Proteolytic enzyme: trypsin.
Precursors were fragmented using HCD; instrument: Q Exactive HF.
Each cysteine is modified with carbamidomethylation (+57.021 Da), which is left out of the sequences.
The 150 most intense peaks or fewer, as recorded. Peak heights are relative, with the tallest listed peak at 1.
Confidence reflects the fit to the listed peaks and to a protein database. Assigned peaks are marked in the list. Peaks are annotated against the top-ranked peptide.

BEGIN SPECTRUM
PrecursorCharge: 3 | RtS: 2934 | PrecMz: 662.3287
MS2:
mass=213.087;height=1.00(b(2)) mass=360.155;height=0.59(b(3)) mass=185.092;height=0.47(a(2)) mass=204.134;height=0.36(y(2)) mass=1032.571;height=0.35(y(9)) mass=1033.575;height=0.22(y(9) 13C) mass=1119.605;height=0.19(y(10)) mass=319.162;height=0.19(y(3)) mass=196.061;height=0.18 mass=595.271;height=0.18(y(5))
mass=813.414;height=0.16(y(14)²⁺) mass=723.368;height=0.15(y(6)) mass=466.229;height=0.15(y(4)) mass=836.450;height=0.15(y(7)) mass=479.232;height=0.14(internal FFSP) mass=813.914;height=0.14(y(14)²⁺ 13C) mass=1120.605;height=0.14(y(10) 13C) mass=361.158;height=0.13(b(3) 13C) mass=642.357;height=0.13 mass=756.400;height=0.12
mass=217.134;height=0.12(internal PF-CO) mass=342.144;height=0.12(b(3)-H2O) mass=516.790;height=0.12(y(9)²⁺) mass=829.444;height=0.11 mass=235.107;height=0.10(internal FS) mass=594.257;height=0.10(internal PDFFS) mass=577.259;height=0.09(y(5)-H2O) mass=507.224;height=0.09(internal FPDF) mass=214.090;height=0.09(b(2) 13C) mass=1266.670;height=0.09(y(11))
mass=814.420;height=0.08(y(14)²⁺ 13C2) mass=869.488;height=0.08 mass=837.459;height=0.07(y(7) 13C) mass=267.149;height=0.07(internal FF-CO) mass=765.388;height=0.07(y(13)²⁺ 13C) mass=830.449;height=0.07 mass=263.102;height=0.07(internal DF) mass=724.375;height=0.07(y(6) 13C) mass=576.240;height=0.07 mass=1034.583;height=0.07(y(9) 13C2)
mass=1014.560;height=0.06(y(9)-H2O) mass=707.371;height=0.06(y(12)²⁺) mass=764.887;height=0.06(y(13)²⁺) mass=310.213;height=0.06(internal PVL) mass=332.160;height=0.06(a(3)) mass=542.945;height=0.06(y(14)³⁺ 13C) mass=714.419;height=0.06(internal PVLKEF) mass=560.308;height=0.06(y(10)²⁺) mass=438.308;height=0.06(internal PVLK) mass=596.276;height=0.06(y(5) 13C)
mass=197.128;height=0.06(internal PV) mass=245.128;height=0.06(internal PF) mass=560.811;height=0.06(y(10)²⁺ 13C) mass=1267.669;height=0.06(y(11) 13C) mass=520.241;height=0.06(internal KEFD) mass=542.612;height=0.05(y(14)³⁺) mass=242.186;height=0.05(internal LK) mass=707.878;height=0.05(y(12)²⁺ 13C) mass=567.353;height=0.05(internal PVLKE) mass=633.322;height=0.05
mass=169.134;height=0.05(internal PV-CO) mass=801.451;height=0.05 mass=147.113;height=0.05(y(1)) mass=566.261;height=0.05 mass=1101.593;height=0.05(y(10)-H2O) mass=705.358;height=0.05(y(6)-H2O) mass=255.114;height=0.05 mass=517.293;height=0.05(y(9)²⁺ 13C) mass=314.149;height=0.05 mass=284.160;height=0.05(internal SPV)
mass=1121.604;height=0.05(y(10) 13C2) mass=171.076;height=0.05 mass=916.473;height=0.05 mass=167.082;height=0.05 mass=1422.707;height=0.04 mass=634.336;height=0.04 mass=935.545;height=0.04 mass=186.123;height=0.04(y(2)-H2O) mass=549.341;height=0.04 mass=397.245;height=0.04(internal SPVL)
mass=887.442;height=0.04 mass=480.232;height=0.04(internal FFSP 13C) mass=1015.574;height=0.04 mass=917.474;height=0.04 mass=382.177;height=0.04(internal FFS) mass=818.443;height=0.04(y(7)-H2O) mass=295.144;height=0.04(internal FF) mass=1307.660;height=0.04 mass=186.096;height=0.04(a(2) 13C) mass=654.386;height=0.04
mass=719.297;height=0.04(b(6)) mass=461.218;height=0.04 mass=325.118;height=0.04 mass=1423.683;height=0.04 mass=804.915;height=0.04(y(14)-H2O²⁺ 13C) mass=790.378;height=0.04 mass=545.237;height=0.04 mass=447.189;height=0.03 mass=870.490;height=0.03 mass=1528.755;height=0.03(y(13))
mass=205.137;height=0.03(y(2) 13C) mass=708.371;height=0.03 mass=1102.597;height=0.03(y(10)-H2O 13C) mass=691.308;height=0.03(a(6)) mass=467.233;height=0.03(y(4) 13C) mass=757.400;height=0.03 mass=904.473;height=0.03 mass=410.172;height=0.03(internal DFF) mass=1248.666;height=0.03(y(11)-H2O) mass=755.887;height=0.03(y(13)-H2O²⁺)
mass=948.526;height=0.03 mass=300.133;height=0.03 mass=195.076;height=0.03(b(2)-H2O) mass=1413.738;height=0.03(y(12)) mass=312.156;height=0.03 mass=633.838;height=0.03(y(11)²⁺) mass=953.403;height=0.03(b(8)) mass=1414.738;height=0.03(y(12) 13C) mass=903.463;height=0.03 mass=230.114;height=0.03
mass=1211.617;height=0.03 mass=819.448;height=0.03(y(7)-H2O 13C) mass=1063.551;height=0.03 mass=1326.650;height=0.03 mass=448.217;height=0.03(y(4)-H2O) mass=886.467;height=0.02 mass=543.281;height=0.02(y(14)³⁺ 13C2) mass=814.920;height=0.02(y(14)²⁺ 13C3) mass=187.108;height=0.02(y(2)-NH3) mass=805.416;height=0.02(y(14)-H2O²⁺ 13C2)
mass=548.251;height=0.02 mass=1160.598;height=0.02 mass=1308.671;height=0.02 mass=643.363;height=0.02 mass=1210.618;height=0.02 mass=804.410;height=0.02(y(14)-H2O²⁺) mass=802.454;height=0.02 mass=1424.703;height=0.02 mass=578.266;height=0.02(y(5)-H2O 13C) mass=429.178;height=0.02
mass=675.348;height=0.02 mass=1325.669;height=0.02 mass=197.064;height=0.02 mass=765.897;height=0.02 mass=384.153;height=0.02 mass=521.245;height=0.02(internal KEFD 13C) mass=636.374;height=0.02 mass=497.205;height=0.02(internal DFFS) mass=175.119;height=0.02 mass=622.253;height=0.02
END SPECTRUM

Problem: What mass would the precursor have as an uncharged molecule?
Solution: 1983.964 Da, obtained as 3 × (m/z − 1.00728).

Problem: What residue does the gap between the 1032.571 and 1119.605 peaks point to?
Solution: Here the gap is 87.034, a match for serine (S) with its residue mass of 87.032.

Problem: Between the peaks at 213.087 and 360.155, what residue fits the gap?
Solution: A difference of 147.068 is observed; it matches phenylalanine (F), residue mass 147.068.

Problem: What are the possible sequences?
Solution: DPFPDFFSPVLKEFDGK
Reliability: 0.99